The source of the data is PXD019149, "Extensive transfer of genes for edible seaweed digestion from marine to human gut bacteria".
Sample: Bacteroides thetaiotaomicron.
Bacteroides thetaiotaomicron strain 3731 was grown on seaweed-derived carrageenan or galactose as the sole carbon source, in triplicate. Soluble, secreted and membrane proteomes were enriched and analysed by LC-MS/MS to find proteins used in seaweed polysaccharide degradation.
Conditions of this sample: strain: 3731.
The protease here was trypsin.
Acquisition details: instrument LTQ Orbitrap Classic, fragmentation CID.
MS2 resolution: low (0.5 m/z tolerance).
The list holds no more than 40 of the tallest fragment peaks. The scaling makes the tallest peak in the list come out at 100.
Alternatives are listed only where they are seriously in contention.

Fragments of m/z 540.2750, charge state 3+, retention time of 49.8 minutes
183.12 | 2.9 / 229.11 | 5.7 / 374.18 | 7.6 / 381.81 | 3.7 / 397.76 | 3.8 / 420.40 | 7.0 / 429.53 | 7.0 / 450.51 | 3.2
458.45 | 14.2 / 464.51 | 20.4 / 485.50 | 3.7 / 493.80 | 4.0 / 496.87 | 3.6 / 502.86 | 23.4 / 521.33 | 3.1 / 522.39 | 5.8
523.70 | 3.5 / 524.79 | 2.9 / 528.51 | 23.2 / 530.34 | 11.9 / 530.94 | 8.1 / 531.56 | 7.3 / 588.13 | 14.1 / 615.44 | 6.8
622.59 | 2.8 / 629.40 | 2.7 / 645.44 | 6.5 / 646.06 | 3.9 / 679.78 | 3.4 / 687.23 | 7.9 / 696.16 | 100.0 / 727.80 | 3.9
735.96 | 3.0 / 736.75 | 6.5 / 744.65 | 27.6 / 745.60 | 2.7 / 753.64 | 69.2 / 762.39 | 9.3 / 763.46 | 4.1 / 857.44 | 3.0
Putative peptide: IDTDKFHFIKPEE
Posterior probability: 99%
PTMs: none | Error: -0.4 ppm | Cleavages seen: 9 of 12 | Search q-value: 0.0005 | Residues the ladder does not order: I9-K10, P11-E13
Ion assignments:
374.18 → y3 +PEE
615.44 → y5 +IK
762.39 → y6 +F
381.81 → y6(2+)
450.51 → y7(2+) +H
523.70 → y8(2+) +F
588.13 → y9(2+) +K
645.44 → y10(2+) +D
696.16 → y11(2+) +T
464.51 → y11(3+)
753.64 → y12(2+) +D
229.11 → b2 +ID
857.44 → b7
458.45 → y11-H2O(3+)
744.65 → y12-H2O(2+)
502.86 → b8(2+) or y12(3+)
763.46 → y6 13C